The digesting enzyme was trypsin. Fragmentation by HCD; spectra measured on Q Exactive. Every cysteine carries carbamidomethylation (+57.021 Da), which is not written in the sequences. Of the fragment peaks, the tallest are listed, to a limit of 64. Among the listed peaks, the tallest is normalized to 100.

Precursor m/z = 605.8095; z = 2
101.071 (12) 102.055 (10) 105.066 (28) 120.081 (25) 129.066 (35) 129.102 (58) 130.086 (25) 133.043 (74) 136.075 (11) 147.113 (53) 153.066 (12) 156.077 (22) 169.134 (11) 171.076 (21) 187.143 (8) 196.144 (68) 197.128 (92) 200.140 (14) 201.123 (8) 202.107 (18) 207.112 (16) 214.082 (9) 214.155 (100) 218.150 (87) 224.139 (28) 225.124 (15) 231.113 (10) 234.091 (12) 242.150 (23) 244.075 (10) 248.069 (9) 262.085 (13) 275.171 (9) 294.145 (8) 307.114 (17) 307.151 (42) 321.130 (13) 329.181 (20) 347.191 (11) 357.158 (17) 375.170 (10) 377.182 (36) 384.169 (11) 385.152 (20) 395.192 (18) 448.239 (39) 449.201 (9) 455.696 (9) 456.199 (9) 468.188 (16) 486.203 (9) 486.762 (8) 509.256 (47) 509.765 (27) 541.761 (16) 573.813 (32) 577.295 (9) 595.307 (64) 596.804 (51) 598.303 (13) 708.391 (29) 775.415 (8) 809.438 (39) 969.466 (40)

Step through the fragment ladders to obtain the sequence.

A precursor at m/z 605.8095 with charge 2+ means a neutral mass of 1209.604 Da.

y series, read from the C-terminus, starting from water plus a proton (19.018):
y1 147.113: +128.095 = K
y2 218.150: +71.037 = A
y3 347.191: +129.041 = E
y4 448.239: +101.048 = T
y5 595.307: +147.068 = F
y6 708.391: +113.084 = L/I
y7 809.438: +101.047 = T
y8 969.466: +160.028 = C(+57.02)
Intact peptide (MH+) less the final y ion: 241.15 = perhaps L/I + Q (order unknown)

These steps get as far as [gap 241.15]CTLFTEAK, leaving the gaps open. I and L are not distinguished.

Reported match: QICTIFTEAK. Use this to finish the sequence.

241.15 Da is QI, whose residues add up to 241.143.
The whole peptide comes to 1209.606 Da, against 1209.604 measured.

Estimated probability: 99%
Peak annotations:
y1 147.113
y2 218.150
y3 347.191
y4 448.239
y5 595.307
y6 708.391
y7 809.438
y8 969.466
b2 242.150
y1-H2O 129.102
y1-NH3 130.086
y2-H2O 200.140
y2-NH3 201.123
y3-H2O 329.181
y5-H2O 577.295
b2-H2O 224.139
b2-NH3 225.124
b3-H2O 384.169
b3-NH3 385.152
b4-NH3 486.203
b5-H2O 598.303
a1 101.071
a2 214.155
p-H2O^2 596.804
int CT-CO 234.091
int CT-H2O 244.075
int CT 262.085
int ICT-H2O 357.158
int ICT 375.170
int FTEA 449.201
imm E 102.055
imm F 120.081
imm C(cam) 133.043